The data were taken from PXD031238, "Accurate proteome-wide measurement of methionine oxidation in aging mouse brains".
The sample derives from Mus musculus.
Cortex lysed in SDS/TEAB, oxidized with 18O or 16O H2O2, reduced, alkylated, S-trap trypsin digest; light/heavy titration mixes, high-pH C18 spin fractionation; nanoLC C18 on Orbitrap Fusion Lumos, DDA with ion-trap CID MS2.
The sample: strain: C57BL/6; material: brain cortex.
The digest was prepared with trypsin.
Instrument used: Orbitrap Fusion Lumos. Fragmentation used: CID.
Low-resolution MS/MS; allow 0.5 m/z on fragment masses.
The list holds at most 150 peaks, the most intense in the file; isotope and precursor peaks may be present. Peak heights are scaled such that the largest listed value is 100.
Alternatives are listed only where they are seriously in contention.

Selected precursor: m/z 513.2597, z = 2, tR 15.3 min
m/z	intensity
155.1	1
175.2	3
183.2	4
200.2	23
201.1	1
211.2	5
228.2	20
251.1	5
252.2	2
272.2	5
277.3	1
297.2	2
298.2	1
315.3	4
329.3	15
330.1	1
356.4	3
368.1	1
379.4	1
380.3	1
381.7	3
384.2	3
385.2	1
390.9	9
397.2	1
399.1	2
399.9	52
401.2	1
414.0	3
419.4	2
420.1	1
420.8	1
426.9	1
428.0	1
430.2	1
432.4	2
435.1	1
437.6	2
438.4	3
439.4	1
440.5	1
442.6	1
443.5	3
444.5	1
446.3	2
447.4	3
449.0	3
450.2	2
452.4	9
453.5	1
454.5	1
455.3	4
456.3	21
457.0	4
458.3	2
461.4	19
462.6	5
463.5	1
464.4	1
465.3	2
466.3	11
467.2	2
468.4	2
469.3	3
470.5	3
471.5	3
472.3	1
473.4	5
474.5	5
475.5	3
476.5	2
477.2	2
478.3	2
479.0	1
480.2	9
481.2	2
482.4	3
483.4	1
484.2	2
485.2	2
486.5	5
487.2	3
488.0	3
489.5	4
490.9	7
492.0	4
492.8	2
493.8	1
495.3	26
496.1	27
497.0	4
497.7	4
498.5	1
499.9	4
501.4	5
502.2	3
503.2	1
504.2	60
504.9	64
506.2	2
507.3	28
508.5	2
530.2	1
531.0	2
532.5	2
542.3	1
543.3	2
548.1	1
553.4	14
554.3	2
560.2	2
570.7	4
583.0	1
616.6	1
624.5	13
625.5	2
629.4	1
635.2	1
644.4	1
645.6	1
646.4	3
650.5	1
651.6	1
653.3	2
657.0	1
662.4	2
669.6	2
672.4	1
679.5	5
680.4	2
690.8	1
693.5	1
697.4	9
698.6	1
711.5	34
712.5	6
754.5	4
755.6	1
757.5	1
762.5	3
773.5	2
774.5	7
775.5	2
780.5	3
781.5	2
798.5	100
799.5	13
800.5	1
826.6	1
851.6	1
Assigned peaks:
798.5 → y8
504.2 → prec-H2O^2
399.9 → y8^2
711.5 → y7
200.2 → a2
456.3 → b5-NH3 or y9^2
228.2 → b2
329.3 → y3
553.4 → y5
624.5 → y6
799.5 → y8 M+1
466.3 → y4
697.4 → b7
390.9 → y8-H2O^2
712.5 → y7 M+1
211.2 → b2-NH3
272.2 → y2
473.4 → b5
679.5 → b7-H2O
754.5 → b8
315.3 → b3
455.3 → b5-H2O
780.5 → y8-H2O
384.2 → b4-H2O
175.2 → y1
467.2 → y4 M+1
297.2 → b3-H2O
554.3 → y5 M+1
625.5 → y6 M+1
781.5 → y8-H2O M+1
698.6 → b7 M+1
755.6 → b8 M+1
Sequences that fit:
1. NLSSASHGPR - 99%
Elemental formula: C41H68N16O15; Error: -0.2 ppm; Backbone bonds with an ion: 8 of 9; Protein: GRB2-associated-binding protein 2 (Gab2, Q9Z1S8); Organism: Mus musculus; Observed mass: 1024.505 Da